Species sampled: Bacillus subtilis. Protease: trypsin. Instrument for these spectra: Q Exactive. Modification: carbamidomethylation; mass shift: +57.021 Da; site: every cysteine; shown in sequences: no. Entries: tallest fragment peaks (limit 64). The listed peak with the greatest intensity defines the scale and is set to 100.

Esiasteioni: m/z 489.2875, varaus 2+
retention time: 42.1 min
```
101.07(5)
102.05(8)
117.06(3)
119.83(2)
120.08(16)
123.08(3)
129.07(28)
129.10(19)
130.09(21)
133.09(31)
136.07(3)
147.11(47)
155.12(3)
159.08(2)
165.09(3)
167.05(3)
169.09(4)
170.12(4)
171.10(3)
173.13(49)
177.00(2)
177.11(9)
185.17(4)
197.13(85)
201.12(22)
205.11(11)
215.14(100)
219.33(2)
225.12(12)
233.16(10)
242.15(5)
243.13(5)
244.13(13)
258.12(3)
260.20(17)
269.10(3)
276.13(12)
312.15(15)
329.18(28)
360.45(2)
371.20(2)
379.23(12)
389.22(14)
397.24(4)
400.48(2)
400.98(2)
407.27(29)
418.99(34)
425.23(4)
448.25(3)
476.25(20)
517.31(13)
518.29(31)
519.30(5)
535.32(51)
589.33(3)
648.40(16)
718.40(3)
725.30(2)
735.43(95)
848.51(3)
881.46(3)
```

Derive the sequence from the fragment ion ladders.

The precursor appears at m/z 489.2875 with charge 2+; its neutral mass is 976.560 Da.

y series, reading in from the C-terminus, initial value water plus a proton (19.018):
y1 147.11: +128.09 = K
y2 260.20: +113.09 = L/I
y3 407.27: +147.07 = F
y4 535.32: +128.05 = Q
y5 648.40: +113.08 = L/I
y6 735.43: +87.03 = S
y7 848.51: +113.08 = L/I
Beyond the last y ion, up to the whole peptide (MH+): 129.06 = E

The assignment is EISIQFIK, and calculation gives its mass as 976.559 Da. Note that the steps do not separate L from I.

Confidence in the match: almost certain
Marked peaks: 147.11 y1+, 260.20 y2+, 407.27 y3+, 535.32 y4+, 648.40 y5+, 735.43 y6+, 848.51 y7+, 243.13 b2+, 129.10 y1-H2O+, 130.09 y1-NH3+, 517.31 y4-H2O+, 518.29 y4-NH3+, 718.40 y6-NH3+, 225.12 b2-H2O+, 312.15 b3-H2O+, 425.23 b4-H2O+, 102.05 a1+, 215.14 a2+, 173.13 IS-CO internal, 201.12 IS internal, 242.15 IQ internal, 276.13 QF internal, 329.18 SIQ internal, 389.22 IQF internal, 476.25 SIQF internal, 101.07 imm(Q), 120.08 imm(F)